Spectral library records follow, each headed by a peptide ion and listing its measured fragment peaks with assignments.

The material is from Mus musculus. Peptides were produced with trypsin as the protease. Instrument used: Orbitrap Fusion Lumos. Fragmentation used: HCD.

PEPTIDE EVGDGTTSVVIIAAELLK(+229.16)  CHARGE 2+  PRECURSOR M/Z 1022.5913
120.081 164; 136.076 150; 175.119 176; 178.202 706; 201.123 186 (a2); 230.170 431 (intact tag);
233.128 339; 261.124 172; 272.124 132 (internal VGD); 313.114 135; 376.276 999 (y1); 430.250 122;
475.219 341; 489.360 616 (y2); 541.226 137 (b6-H2O); 543.334 192; 602.444 452 (y3); 624.263 172;
693.284 173; 711.295 209; 731.487 288 (y4); 741.398 259; 802.524 593 (y5); 805.396 387;
866.435 165; 873.561 722 (y6); 904.465 292; 986.645 594 (y7); 987.500 255; 987.649 633 (y7 iso1);
1051.501 418; 1099.729 642 (y8); 1166.543 282; 1198.798 470 (y9); 1199.801 647 (y9 iso1); 1298.868 181;
1313.613 166; 1314.615 238; 1385.904 192; 1427.700 138
Posterior probability: 0.99

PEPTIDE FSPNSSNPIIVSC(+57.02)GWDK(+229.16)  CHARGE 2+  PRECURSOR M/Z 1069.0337
167.081 81; 178.200 81; 183.149 155 (internal PI-CO); 184.108 91 (internal PN-CO); 202.082 83 (internal NS); 211.144 179 (internal PI);
212.103 414 (internal PN); 230.170 420 (intact tag); 264.098 71; 271.140 51; 281.125 149 (internal SPN-H2O); 299.135 323 (internal SPN);
324.228 141 (internal PII); 325.187 87 (internal NPI); 350.146 106; 351.130 51; 368.157 165; 376.276 882 (y1);
386.167 122 (internal SPNS); 437.178 90; 455.189 66; 465.173 132; 482.200 100; 483.184 114;
491.303 255 (y2); 500.210 238 (internal PNSSN); 597.263 53 (internal PNSSNP); 677.382 140 (y3); 734.404 318 (y4); 894.434 249 (y5);
963.455 55 (y6-H2O); 981.466 999 (y6); 1080.534 724 (y7); 1193.618 397 (y8); 1194.621 455 (y8 iso1); 1306.703 70 (y9);
1307.705 117; 1403.754 410 (y10); 1404.757 759; 1518.800 84
Posterior probability: 0.99

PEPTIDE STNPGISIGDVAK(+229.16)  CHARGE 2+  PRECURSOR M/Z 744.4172
155.082 206 (internal PG); 171.077 56 (b2-H2O); 173.128 27 (internal IS-CO); 178.204 63; 201.124 29 (internal IS); 207.077 27;
212.103 96 (internal NP); 230.170 165 (intact tag); 240.171 117; 252.098 38; 258.145 32 (internal GIS); 268.166 113 (internal PGI);
269.125 69 (internal NPG); 285.120 36 (b3-H2O); 303.130 34 (b3); 337.188 258; 349.078 36; 355.198 123 (internal PGIS);
367.089 44; 376.276 300 (y1); 422.168 47; 440.178 74 (b5-NH3); 440.287 28; 447.313 390 (y2);
450.271 45; 457.205 44 (b5); 546.382 431 (y3); 553.262 37 (b6-NH3); 593.357 50 (y10²⁺); 640.331 38;
661.409 167 (y4); 718.430 999 (y5); 831.514 329 (y6); 886.520 63; 887.523 66; 900.536 51 (y7-H2O);
918.546 869 (y7); 1031.630 120 (y8); 1088.652 98 (y9); 1185.704 114 (y10)
Posterior probability: 0.99

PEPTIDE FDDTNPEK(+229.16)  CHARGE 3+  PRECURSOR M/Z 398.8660
120.081 999 (F immonium); 153.066 22; 171.076 44; 178.204 137; 185.056 48; 188.160 28;
189.087 58 (internal DT-CO); 189.102 21; 191.118 30; 199.072 67 (internal DT-H2O); 199.108 105 (internal PE-CO); 203.066 38 (internal DD-CO);
216.098 29 (internal TN); 217.082 53 (internal DT); 217.097 86; 227.103 52 (internal PE); 230.170 289 (intact tag); 231.061 79 (internal DD);
235.107 149 (a2); 248.181 24; 263.103 150 (b2); 268.093 31; 286.103 23; 292.684 77 (y3-H2O²⁺);
296.088 40; 301.689 65 (y3²⁺); 302.190 65; 314.098 109 (internal DDT-H2O); 332.108 26 (internal DDT); 342.185 21;
359.248 25 (y1-NH3); 376.275 725 (y1); 378.129 86 (b3); 447.312 20; 461.167 39 (b4-H2O); 487.307 350 (y2-H2O);
505.318 438 (y2); 566.348 33; 567.353 48; 602.370 122 (y3)
Posterior probability: 0.98